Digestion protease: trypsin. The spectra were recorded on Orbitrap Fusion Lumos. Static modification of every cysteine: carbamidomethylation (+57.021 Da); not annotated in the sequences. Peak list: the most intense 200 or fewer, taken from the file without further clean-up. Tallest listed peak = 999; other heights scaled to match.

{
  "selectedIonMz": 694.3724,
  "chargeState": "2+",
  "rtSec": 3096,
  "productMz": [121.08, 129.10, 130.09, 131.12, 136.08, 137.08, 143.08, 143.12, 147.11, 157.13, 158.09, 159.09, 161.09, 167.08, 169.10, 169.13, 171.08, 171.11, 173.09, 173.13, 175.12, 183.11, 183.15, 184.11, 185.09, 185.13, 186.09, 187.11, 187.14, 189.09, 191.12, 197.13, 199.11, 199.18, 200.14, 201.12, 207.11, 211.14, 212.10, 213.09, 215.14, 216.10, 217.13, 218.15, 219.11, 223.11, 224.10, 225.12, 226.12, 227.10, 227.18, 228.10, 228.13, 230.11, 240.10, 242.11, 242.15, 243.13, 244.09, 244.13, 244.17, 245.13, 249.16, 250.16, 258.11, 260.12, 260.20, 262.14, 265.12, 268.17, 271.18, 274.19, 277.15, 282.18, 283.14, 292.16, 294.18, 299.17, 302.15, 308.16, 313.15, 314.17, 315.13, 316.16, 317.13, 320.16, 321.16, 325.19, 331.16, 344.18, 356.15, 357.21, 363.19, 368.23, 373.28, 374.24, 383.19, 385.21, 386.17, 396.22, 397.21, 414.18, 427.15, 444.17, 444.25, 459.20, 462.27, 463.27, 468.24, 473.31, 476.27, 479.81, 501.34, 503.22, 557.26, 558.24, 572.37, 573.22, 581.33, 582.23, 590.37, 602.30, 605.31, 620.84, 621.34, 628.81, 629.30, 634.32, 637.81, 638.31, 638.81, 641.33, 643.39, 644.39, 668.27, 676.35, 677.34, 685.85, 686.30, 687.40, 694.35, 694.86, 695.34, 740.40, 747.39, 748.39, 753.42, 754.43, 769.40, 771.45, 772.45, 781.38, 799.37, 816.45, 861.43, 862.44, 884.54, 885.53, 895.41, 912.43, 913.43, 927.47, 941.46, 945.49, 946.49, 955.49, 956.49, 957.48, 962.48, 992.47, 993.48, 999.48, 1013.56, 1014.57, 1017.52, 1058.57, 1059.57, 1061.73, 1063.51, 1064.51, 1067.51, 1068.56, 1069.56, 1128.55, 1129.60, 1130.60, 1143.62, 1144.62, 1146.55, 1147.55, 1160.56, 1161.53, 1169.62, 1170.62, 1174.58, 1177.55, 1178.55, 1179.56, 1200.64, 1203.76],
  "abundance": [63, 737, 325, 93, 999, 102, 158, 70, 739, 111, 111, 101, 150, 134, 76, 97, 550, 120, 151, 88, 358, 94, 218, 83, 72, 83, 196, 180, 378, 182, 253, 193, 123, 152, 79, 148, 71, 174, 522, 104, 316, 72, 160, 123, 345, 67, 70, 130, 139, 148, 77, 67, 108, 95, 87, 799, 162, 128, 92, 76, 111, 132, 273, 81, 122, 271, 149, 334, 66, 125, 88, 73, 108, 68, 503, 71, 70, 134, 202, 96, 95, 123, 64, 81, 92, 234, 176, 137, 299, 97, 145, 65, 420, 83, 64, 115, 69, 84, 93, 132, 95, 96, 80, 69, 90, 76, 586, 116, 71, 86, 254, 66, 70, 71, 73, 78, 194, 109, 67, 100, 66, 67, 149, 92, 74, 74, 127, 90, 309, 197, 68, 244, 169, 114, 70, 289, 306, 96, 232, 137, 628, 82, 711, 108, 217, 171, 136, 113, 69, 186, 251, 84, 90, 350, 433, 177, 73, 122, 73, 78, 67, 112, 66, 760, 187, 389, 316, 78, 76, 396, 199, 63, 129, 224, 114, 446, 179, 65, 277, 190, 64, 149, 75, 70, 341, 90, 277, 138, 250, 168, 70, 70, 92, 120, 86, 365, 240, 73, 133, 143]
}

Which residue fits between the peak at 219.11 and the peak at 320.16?
Here the gap is 101.05, a match for threonine (T) with its residue mass of 101.05.

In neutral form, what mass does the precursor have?
A neutral mass of 1386.730 Da follows from (m/z − 1.00728) × 2.

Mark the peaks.
| m/z | ion |
|---|---|
| 147.11 | y1 |
| 218.15 | y2 |
| 462.27 | y4 |
| 590.37 | y5 |
| 955.49 | y8 |
| 1068.56 | y9 |
| 1169.62 | y10 |
| 620.84 | y11^2+ |
| 219.11 | b2 |
| 320.16 | b3 |
| 129.10 | y1-18 |
| 130.09 | y1-17 |
| 200.14 | y2-18 |
| 201.12 | y2-17 |
| 302.15 | b3-18 |
| 191.12 | a2 |
| 292.16 | a3 |
| 685.85 | precursor-17^2+ |
| 136.08 | immonium Y |
| 137.08 | immonium Y isotope |
| 463.27 | y4 isotope |
| 621.34 | y11^2+ isotope |
| 956.49 | y8 isotope |
| 1069.56 | y9 isotope |

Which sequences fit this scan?
FATLSDYKPFAK [good, 90%]